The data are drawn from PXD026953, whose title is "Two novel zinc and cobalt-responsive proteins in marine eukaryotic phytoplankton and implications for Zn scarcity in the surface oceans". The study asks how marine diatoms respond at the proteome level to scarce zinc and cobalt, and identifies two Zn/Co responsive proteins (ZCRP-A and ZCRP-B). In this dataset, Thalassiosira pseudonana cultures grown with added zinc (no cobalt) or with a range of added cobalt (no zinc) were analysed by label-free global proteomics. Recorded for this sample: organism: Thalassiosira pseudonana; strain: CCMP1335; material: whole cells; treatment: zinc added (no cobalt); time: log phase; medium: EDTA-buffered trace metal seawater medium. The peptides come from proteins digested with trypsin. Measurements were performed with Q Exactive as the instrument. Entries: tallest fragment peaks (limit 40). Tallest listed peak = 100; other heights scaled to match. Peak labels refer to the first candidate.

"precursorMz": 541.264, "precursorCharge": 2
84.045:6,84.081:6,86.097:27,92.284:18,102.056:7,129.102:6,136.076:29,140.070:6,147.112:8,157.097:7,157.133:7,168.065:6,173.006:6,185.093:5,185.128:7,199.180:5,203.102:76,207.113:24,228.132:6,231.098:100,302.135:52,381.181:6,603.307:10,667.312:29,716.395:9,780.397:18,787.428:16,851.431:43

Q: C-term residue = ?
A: Lysine, symbol K.

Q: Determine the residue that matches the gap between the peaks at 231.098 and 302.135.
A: They sit 71.037 apart, and that matches alanine (A) (residue mass 71.037).

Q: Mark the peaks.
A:
| m/z | ion |
|---|---|
| 84.045 | E-H2O immonium |
| 84.081 | K-NH3 immonium |
| 86.097 | L/I immonium |
| 102.056 | E immonium |
| 129.102 | y1-H2O |
| 147.112 | y1 |
| 157.133 | internal AL-CO |
| 185.128 | internal AL |
| 203.102 | a2 |
| 231.098 | b2 |
| 302.135 | b3 |
| 381.181 | y3 |
| 603.307 | y6-CH4SO |
| 667.312 | y6 |
| 716.395 | y7-CH4SO |
| 780.397 | y7 |
| 787.428 | y8-CH4SO |
| 851.431 | y8 |

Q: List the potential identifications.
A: TEALSQASM(ox)K (firm, 99%)

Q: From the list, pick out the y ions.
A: y1, y3, y6, y7 and y8.